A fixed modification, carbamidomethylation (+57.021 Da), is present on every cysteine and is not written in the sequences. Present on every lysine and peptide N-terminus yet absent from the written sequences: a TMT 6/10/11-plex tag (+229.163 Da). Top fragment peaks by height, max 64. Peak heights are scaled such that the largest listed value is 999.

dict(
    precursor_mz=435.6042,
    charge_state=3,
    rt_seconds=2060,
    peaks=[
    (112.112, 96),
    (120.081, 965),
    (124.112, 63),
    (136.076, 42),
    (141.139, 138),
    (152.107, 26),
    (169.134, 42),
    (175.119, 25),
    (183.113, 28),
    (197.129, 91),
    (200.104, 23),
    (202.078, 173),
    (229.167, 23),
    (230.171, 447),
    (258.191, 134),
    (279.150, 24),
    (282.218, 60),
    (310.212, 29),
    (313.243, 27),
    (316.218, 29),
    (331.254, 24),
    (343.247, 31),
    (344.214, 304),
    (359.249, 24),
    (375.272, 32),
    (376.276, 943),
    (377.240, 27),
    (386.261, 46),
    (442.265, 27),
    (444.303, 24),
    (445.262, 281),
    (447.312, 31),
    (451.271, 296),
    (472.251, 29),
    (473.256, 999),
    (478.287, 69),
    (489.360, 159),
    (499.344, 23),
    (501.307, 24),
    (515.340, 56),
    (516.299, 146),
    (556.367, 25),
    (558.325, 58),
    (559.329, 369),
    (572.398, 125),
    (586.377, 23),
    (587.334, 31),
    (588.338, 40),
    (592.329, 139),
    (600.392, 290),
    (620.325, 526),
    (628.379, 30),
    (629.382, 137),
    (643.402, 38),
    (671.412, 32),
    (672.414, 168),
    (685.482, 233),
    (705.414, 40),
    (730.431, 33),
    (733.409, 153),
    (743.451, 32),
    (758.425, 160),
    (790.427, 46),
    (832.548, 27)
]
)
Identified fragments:
376.276,y1
489.360,y2
572.398,y3
685.482,y4
343.247,y4 2+
229.167,y4 3+
832.548,y5
344.214,b1
473.256,b2
620.325,b3
733.409,b4
359.249,y1-NH3
316.218,a1
445.262,a2
592.329,a3
705.414,a4
169.134,int(LT(-h2o)-CO)
197.129,int(LT(-h2o))
310.212,int(LT(-h2o)L)
120.081,immonium F
230.171,cleaved tag
Peptide: NEFLT(-h2o)LK
Match probability: 0.90
Next best: none in contention
Modified residues: dehydration on T5; Calculated monoisotopic mass: 1303.7906 Da; Intensity explained: 63%; Bonds covered: 6 of 6; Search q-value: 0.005; Neutral mass: 1303.791 Da

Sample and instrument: Source organism: Chryseobacterium sp. P567. Conditions of this sample: strain: WX1; material: cells; time: 24 h; medium: doxycycline degradation medium. The enzyme used for digestion was trypsin. Spectra from Orbitrap Exploris 480, fragmentation method HCD.